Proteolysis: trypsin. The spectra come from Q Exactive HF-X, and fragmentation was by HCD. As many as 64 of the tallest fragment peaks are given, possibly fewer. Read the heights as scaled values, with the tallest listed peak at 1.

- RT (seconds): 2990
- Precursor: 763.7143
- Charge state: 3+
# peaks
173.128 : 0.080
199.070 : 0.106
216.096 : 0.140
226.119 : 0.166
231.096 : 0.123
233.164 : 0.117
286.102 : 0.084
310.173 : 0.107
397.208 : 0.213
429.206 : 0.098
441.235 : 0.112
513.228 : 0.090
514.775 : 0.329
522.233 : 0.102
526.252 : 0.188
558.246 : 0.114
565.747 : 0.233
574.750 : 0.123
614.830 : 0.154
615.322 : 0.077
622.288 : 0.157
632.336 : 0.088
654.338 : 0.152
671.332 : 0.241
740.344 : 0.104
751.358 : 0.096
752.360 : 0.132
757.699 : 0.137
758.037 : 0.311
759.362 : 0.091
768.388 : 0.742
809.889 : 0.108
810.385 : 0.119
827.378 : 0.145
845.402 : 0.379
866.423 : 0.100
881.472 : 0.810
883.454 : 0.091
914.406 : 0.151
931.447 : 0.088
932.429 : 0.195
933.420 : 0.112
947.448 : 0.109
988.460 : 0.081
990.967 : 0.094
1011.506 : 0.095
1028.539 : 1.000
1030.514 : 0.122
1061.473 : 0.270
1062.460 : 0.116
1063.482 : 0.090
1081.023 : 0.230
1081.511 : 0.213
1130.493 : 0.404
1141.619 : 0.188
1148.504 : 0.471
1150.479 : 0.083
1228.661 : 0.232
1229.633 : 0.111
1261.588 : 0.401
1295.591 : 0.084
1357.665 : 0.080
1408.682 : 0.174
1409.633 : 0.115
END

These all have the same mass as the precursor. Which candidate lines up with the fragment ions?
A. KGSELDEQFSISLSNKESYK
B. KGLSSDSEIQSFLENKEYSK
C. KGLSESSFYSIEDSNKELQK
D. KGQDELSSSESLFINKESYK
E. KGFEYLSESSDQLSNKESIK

Best fit: D

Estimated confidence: 99%
Peak assignments:
- 310.17: y2+
- 397.21: y3+
- 526.25: y4+
- 654.34: y5+
- 768.39: y6+
- 881.47: y7+
- 441.24: y7++
- 1028.54: y8+
- 514.78: y8++
- 1141.62: y9+
- 1228.66: y10+
- 614.83: y10++
- 809.89: y14++
- 988.46: y17++
- 1081.02: y19++
- 429.21: b4+
- 558.25: b5+
- 671.33: b6+
- 845.40: b8+
- 932.43: b9+
- 1061.47: b10+
- 1148.50: b11+
- 574.75: b11++
- 1261.59: b12+
- 1408.68: b13+
- 751.36: y6-NH3+
- 1011.51: y8-NH3+
- 740.34: b7-H2O+
- 827.38: b8-H2O+
- 914.41: b9-H2O+
- 522.23: b10-H2O++
- 1130.49: b11-H2O+
- 565.75: b11-H2O++
- 622.29: b12-H2O++
- 752.36: b14-H2O++
- 1063.48: b19-NH3++
- 757.70: precursor-H2O+++
- 758.04: precursor-NH3+++
- 810.39: y14++ isotope